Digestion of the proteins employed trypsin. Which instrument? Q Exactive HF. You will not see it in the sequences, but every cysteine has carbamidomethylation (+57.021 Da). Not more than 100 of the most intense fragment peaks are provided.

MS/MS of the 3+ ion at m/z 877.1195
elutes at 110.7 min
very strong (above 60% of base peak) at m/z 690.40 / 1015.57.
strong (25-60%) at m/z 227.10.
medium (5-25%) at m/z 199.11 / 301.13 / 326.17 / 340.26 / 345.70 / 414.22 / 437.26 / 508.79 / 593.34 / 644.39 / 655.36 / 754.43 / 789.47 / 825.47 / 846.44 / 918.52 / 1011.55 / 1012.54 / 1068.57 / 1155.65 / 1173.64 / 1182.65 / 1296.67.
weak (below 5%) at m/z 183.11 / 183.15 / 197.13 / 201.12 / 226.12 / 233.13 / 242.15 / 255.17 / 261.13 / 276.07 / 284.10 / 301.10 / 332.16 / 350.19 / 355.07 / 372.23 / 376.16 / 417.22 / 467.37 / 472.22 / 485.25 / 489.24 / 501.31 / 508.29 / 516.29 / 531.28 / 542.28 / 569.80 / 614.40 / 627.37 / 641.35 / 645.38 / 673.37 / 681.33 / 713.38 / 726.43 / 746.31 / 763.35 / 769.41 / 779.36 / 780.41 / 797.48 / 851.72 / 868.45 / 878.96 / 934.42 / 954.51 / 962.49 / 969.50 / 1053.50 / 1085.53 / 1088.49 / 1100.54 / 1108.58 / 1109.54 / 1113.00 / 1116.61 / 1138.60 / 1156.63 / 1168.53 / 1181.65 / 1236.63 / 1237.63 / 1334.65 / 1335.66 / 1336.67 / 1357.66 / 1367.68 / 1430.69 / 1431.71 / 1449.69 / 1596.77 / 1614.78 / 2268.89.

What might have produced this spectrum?
YHLAGLVAWGIDCGTPEVPGVYVR [secure, 99%]

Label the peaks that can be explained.
int. VP (197.13), int. TP (199.11), int. PE (227.10), int. LAG (242.15), int. DC (276.07), b2 (301.13), int. PEV (326.17), y6++ (345.70), b3 (414.22), int. PGVY (417.22), y3 (437.26), int. WGID (472.22), b4 (485.25), y9++ (508.29), y9++ M+1 (508.79), int. PGVYV (516.29), b5 (542.28), y5 (593.34), a6 (627.37), b6 (655.36), y6-NH3 (673.37), y6 (690.40), a7 (726.43), b7 (754.43), y7 (789.47), a8 (797.48), b8 (825.47), b9 (1011.55), y9 (1015.57), b10 (1068.57), y21++ (1108.58), y10 (1116.61), y11 (1173.64), b11 (1181.65), b11 M+1 (1182.65), b12 (1296.67), y13-H2O (1430.69), b15-H2O (1596.77), b15 (1614.78)

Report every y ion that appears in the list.
y3, y5, y6, y7, y9, y10, y11 and y21.

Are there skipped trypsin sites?
Missed cleavages: none.

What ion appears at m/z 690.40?
The ion observed at m/z 690.40 is y6. It represents the last 6 residues (PGVYVR), charge 1+.

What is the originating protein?
Putative trypsin (A0A4D5RJV5, Ixodes scapularis), residues 409 to 432 (other genes whose proteins hold it: 1).